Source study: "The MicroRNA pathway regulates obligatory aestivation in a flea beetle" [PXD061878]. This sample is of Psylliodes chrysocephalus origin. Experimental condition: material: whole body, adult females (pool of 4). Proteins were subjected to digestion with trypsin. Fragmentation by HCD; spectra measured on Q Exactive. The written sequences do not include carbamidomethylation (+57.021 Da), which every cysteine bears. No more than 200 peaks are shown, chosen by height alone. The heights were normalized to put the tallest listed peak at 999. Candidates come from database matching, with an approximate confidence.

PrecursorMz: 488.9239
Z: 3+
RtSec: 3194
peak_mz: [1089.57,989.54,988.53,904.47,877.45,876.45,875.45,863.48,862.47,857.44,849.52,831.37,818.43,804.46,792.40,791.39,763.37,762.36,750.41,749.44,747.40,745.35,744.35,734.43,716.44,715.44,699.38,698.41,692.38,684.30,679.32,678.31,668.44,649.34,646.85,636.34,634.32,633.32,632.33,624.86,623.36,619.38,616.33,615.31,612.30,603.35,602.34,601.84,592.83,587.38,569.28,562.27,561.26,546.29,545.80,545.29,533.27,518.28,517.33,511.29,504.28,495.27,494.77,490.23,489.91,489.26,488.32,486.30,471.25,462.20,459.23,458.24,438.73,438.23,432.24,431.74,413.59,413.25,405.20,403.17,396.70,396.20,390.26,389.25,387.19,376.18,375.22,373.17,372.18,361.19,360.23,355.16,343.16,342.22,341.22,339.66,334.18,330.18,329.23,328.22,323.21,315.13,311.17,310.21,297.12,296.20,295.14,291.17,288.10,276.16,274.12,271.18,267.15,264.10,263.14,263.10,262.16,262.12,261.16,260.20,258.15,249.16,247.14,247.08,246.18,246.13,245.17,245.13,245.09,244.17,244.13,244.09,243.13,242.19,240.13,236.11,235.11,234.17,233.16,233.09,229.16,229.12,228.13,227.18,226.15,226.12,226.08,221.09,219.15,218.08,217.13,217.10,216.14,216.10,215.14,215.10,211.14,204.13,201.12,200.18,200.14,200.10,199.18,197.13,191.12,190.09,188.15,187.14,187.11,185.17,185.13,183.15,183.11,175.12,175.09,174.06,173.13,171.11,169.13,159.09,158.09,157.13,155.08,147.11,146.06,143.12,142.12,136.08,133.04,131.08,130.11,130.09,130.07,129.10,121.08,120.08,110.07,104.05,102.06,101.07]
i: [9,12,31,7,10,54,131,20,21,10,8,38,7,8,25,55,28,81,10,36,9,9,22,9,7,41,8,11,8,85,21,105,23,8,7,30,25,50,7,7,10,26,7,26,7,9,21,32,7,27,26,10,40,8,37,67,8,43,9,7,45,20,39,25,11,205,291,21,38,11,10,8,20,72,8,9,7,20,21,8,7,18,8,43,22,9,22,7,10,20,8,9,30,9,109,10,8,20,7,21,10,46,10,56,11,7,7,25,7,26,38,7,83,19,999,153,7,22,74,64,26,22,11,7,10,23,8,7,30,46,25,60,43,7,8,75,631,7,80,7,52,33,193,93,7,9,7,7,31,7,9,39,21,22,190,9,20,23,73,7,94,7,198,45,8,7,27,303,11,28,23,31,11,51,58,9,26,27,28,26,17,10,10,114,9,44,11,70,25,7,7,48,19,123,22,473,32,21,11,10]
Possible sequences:
- DFITILEEN[+0.9840]KNK: 0.99
Mods: deamidation on N9 | Precursor error: -0.6 ppm | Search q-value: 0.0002 | Precursor neutral mass: 1463.750 Da
Explained peaks:
102.06	imm(E)
120.08	imm(F)
121.08	imm(F)+i
129.10	y1-H2O
130.09	y1-NH3
130.11	y1-H2O+i
131.08	y2²⁺
147.11	y1
235.11	a2
236.11	a2+i
244.13	y2-NH3
245.13	y2-NH3+i
261.16	y2
262.16	y2+i
263.10	b2
264.10	b2+i
310.21	internal ITI-H2O
328.22	internal ITI
329.23	internal ITI+i
372.18	internal LEE
373.17	y6-NH3²⁺
376.18	b3
389.25	y3
390.26	y3+i
438.23	y7²⁺
438.73	y7²⁺+i
459.23	b4-H2O
494.77	y8²⁺
495.27	y8²⁺+i
504.28	y4
545.29	y9²⁺
545.80	y9²⁺+i
546.29	y9²⁺+2i
592.83	y10-H2O²⁺
601.84	y10²⁺
602.34	y10²⁺+i
615.31	y5-H2O
633.32	y5
634.32	y5+i
744.35	y6-H2O
745.35	y6-H2O+i
762.36	y6
857.44	y7-H2O
875.45	y7
876.45	y7+i
988.53	y8
989.54	y8+i
1089.57	y9